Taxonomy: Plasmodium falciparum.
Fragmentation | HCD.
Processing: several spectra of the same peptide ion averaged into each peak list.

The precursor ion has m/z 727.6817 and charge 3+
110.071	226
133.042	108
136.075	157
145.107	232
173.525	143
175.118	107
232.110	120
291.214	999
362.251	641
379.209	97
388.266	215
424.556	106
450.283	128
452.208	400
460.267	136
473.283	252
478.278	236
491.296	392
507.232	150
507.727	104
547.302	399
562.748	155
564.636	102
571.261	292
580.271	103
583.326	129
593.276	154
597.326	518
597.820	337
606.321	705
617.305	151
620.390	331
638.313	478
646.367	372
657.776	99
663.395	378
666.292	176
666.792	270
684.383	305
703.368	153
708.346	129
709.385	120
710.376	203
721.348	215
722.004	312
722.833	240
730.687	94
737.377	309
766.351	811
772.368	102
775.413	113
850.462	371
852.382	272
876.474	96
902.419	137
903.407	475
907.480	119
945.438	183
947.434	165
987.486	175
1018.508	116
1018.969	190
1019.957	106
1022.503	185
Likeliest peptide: [iTRAQ4plex]-FSVC[Carbamidomethyl]VLGDQQHC[Carbamidomethyl]DEAK[iTRAQ4plex]
Certainty: 99%
Molecular formula: C86[13C]6H145N25[15N]2O30S2
Theoretical neutral mass: 2180.0234 Da
Matched intensity: 62%
Backbone bonds with an ion: 14 of 15
Stretches of unproven order: none
Ion assignments: 291.214 y(1)+; 766.351 y(5)+; 606.321 y(4)+; 362.251 y(2)+; 638.313 b(4)+; 903.407 y(6)+; 452.208 y(6)++; 491.296 y(3)+; 850.462 b(6)+; 722.004 p-NH3+++; 737.377 b(5)+; 571.261 y(8)-H2O++; 852.382 y(13)++; 666.792 y(10)++ 13C; 473.283 y(3)-H2O+; 722.833 y(11)++; 478.278 b(3)+; 145.107 cleaved tag; 110.071 immonium H; 1022.503 b(8)+; 945.438 y(15)++; 666.292 y(10)++; 507.232 y(7)-H2O++; 460.267 b(3)-H2O+; 708.346 b(11)++; 450.283 a(3)+; 709.385 a(5)+; 907.480 b(7)+; 133.042 immonium C(cam); 507.727 y(7)-NH3++; 580.271 y(8)++; 772.368 y(12)++; 657.776 y(10)-NH3++; 379.209 b(2)+